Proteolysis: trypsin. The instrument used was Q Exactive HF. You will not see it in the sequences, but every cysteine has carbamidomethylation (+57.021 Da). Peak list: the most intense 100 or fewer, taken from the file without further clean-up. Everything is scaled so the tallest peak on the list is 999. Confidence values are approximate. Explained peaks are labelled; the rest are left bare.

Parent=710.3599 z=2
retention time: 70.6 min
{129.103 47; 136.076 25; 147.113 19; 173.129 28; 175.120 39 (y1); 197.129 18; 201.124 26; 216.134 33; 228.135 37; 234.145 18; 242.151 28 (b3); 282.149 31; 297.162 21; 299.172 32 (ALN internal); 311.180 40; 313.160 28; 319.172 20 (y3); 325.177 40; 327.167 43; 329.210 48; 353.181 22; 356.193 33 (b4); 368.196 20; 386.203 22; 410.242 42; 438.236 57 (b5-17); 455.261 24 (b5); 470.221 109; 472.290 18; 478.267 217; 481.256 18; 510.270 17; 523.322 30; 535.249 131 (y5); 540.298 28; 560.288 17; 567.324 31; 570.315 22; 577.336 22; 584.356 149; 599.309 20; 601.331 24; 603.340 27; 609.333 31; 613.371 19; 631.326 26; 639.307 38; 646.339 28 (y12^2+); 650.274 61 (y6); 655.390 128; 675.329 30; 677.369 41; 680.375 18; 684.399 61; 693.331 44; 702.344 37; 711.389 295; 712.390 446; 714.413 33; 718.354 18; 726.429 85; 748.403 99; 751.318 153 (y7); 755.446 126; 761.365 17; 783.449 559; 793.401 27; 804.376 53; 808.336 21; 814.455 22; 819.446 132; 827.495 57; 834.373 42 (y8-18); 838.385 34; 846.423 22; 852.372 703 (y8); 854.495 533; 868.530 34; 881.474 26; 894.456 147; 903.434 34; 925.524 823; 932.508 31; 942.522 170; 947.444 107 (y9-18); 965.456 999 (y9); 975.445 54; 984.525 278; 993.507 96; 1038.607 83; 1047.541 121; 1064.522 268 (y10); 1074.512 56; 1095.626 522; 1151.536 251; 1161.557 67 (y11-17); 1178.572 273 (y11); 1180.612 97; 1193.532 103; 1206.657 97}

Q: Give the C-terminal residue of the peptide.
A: R (arginine).

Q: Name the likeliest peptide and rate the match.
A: GALNVLTTDSEGSR [almost certain, 99%]

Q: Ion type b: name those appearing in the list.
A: b3, b4 and b5.

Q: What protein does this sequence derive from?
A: NADP-dependent succinate-semialdehyde dehydrogenase (TGVEG_257480, A0A125YRE4, Toxoplasma gondii), residues 393 to 406; number of other genes with the same peptide: 1.

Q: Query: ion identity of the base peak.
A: Peak m/z 965.456 -> y9: the last 9 residues (LTTDSEGSR), charge 1+.